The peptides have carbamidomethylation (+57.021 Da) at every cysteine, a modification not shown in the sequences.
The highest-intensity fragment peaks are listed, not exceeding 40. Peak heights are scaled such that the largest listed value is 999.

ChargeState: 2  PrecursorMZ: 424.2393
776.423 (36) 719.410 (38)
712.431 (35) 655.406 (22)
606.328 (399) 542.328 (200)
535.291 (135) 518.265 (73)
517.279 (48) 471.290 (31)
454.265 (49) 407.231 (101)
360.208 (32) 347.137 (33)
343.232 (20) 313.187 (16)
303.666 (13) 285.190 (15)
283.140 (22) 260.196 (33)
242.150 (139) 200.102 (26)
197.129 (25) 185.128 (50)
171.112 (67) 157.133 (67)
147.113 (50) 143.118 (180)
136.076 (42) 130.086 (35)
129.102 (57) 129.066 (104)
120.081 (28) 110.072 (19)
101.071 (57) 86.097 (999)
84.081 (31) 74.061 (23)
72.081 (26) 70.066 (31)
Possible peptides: {"AGLAQM[+15.9949]LK": "99%"}
PTMs: oxidation on M6
Calculated monoisotopic mass: 846.4633 Da
Intensity explained: 92%
Bonds covered: 7 of 7
Protein match: pyridoxal 5'-phosphate synthase (glutamine hydrolyzing) (SMACR_04671, A0A8S8ZUG5)
Protein's organism: Sordaria macrospora
Fragment assignments:
ion	m/z
imm L/I	86.097
y5+	606.328
y5-CH4SO+	542.328
GL-CO internal	143.118
b3+	242.150
y4+	535.291
b2+	129.066
y3+	407.231
y4-NH3+	518.265
GL internal	171.112
LA-CO internal	157.133
a2+	101.071
y1-H2O+	129.102
y1+	147.113
LA internal	185.128
y4-H2O+	517.279
y6+	719.410
y7+	776.423
y7-CH4SO+	712.431
y1-NH3+	130.086
y2+	260.196
AQM[+15.9949] internal	347.137
y6++	360.208
y4-CH4SO+	471.290
imm K-NH3	84.081
AQ internal	200.102
y3-CH4SO+	343.232
b4+	313.187
a4+	285.190
y5++	303.666

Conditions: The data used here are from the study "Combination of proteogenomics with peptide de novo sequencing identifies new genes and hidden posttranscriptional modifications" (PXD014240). organism=Sordaria macrospora. Sample conditions: strain: R19027 (wild type); genotype: wild type; genome: PRJNA391581; material: mycelium; time: 7 days; medium: BMM liquid medium; method: trypsin digestion, pH 8. Proteolytic enzyme: trypsin.